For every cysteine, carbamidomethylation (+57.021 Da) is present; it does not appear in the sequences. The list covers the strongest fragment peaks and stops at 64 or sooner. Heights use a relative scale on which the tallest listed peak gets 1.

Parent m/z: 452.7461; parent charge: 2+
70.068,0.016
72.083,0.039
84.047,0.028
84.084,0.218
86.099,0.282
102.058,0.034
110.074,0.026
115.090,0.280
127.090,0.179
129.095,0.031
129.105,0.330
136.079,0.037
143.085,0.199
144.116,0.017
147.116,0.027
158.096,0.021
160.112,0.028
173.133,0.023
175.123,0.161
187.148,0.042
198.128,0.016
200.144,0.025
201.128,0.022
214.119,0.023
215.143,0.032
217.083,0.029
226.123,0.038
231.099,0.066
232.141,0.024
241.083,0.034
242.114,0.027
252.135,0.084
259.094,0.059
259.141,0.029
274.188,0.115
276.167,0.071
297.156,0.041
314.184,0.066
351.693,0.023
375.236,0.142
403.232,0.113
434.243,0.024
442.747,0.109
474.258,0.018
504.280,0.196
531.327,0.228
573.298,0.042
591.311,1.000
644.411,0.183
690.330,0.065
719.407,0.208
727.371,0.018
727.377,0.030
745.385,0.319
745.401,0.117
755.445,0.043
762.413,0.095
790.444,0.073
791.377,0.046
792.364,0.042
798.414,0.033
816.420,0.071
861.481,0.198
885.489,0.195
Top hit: AAK(+43.01)SEVTR (90%)
Calculated monoisotopic mass: 903.4774 Da
Precursor error: +0.3 ppm
Explained intensity: 32%
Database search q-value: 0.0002
Source protein: SEC-C domain-containing protein (HWQ14_16325, A0A7H8UI14)
Position in protein: 900-907
Observed mass: 903.478 Da
What each peak is: 276.167 y2, 375.236 y3, 504.280 y4, 591.311 y5, 762.413 y6, 314.184 b3, 259.141 y2-NH3, 573.298 y5-H2O, 745.385 y6-NH3, 816.420 y7-NH3, 297.156 b3-NH3

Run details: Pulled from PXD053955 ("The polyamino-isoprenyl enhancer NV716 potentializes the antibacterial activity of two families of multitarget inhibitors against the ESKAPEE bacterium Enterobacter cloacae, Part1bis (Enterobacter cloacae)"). Material from Enterobacter cloacae was analysed. Sample details: strain: ATCC 23355; material: cell lysate; extract: streptavidin enrichment of click-labelled proteins. Enzyme used for proteolysis: trypsin. Spectra from Q Exactive Plus. Note that fragments of known charge are reported as if singly charged.